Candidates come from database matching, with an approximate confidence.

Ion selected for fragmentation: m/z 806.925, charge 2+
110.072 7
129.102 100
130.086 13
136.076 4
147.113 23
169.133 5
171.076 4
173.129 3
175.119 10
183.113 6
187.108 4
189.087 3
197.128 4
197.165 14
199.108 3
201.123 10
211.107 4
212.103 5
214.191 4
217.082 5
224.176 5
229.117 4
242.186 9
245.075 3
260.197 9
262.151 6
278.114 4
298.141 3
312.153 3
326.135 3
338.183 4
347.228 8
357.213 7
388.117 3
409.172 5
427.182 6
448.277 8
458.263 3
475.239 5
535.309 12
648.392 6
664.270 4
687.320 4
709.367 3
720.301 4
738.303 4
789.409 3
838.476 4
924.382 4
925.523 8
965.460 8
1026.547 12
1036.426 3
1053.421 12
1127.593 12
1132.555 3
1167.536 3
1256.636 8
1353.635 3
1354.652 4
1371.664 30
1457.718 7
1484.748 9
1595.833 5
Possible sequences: {"KIDETTSW[+3.9949]LSTSIK": 0.90}
Modifications: oxidation to kynurenine on W8 | Intensity explained: 56% | Backbone bonds with an ion: 11 of 13 | Order not fixed by the main ion series: T6-W8
Annotation: 147.113 y1 +K, 260.197 y2 +I, 347.228 y3 +S, 448.277 y4 +T, 535.309 y5 +S, 648.392 y6 +L, 1026.547 y9 +TSW[+3.9949], 1127.593 y10 +T, 1256.636 y11 +E, 1371.664 y12 +D, 1484.748 y13 +I, 242.186 b2 +KI, 357.213 b3 +D, 965.460 b8, 129.102 y1-H2O, 130.086 y1-NH3, 224.176 b2-H2O, 214.191 a2

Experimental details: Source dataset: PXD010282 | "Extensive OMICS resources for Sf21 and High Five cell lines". The study's record names Spodoptera frugiperda and Trichoplusia ni. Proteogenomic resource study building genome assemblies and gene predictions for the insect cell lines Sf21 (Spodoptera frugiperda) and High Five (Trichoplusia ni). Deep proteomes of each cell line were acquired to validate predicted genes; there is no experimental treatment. The peptides come from proteins digested with trypsin. Multiply charged fragments may be listed at their singly charged m/z, since the data were charge-deconvoluted.